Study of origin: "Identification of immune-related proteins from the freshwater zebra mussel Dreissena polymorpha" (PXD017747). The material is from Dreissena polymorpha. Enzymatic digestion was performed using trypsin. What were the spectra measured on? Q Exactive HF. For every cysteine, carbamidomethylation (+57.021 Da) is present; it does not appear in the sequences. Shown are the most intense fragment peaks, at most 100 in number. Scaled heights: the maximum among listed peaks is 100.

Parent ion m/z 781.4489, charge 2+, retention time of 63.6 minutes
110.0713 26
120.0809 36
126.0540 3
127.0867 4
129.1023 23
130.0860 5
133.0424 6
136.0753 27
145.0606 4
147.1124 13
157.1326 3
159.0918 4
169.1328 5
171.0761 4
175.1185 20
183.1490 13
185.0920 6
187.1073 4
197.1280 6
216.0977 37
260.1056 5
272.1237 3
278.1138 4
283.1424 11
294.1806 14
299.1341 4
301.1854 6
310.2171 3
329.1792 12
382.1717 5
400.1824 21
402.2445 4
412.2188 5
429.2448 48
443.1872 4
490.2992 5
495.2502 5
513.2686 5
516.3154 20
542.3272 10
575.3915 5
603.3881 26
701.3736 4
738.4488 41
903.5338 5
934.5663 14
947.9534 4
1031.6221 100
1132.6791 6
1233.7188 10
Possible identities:
1. SGAITTPPVPVLPGQK: 99%
PTMs: none
Chemical formula: C71H120N18O21
Precursor mass error: -2.7 ppm
Share of listed intensity explained: 63%
Bonds covered: 10 of 15
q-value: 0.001
Observed mass: 1560.883 Da
Order not shown by the fragments: S1-G2, P8-V9, P10-V11, P13-Q15
Peak annotations: y1-18 (129.1023), y1-17 (130.0860), b2 (145.0606), y1 (147.1124), int PV-28 (169.1328), int PV (197.1280), b3 (216.0977), int PPV (294.1806), a4 (301.1854), b4 (329.1792), b5-18 (412.2188), y4 (429.2448), int PPVPV (490.2992), b6-18 (513.2686), y10^2 (516.3154), y5 (542.3272), int PPVPVL (603.3881), y7 (738.4488), y9 (934.5663), y10 (1031.6221), y11 (1132.6791), y12 (1233.7188)